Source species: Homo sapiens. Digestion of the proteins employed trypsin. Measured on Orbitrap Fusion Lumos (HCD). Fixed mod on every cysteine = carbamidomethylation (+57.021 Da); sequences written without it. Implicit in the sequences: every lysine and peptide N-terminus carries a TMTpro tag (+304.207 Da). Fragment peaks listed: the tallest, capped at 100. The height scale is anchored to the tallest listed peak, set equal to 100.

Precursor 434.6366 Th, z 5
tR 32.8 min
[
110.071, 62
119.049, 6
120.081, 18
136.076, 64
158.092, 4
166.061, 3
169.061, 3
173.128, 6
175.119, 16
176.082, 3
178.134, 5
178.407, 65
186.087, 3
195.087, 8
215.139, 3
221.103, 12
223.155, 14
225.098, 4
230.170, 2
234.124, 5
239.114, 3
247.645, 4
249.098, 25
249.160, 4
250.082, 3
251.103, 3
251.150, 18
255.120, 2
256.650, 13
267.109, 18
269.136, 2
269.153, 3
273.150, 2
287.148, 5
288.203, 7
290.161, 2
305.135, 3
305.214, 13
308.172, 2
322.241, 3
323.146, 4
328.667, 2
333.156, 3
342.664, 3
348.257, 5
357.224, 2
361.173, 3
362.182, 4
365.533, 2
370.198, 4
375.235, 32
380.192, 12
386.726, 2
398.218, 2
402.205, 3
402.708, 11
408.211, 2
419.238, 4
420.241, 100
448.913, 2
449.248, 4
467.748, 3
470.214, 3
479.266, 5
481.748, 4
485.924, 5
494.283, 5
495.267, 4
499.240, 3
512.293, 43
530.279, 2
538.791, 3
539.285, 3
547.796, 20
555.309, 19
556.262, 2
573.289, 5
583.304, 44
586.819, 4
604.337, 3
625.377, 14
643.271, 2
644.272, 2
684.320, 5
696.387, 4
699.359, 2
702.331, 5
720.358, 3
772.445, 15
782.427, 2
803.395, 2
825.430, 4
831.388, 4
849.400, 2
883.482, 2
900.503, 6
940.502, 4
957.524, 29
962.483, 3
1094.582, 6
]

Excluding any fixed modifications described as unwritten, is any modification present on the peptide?
Negative.

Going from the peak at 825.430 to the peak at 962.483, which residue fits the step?
A gap of 137.053 fits histidine (H), residue mass 137.059.

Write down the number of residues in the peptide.
A total of 15 residues.

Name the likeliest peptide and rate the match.
DYIEHLHGQFLHSLR
Match probability: 99%
Lower-ranked matches: none

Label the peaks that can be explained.
110.071 → immonium H
120.081 → immonium F
136.076 → immonium Y
158.092 → y1-NH3
175.119 → y1
186.087 → internal GQ
195.087 → internal HG
223.155 → internal HL-CO
225.098 → internal HS
239.114 → internal EH-CO
247.645 → y4-H2O^2
249.098 → internal EH-H2O
251.150 → internal HL
256.650 → y4^2
267.109 → internal EH
288.203 → y2
305.214 → cleaved tag
308.172 → internal LHG
323.146 → internal HGQ
333.156 → internal GQF
357.224 → y3-H2O
362.182 → internal IEH-H2O
365.533 → y9^3
375.235 → y3
380.192 → internal IEH
386.726 → y6^2
398.218 → internal FLH
420.241 → b1
448.913 → y11^3
470.214 → internal HGQF
479.266 → y8^2
481.748 → b5^2
494.283 → y4-H2O
495.267 → y4-NH3
512.293 → y4
538.791 → y9-H2O^2
539.285 → y9-NH3^2
547.796 → y9^2
555.309 → a2
583.304 → b2
604.337 → y10^2
625.377 → y5
696.387 → b3
699.359 → b9^2
772.445 → y6
825.430 → b4
883.482 → y7-NH3
900.503 → y7
940.502 → y8-NH3
957.524 → y8
962.483 → b5
1094.582 → y9

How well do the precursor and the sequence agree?
m/z (calc) = 434.6363; error = +0.7 ppm.

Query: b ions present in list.
b1, b2, b3, b4, b5 and b9.

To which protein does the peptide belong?
11-beta-hydroxysteroid dehydrogenase type 2 (HSD11B2, P80365), residues 298 to 312.

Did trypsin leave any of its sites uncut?
Missed cleavages: none.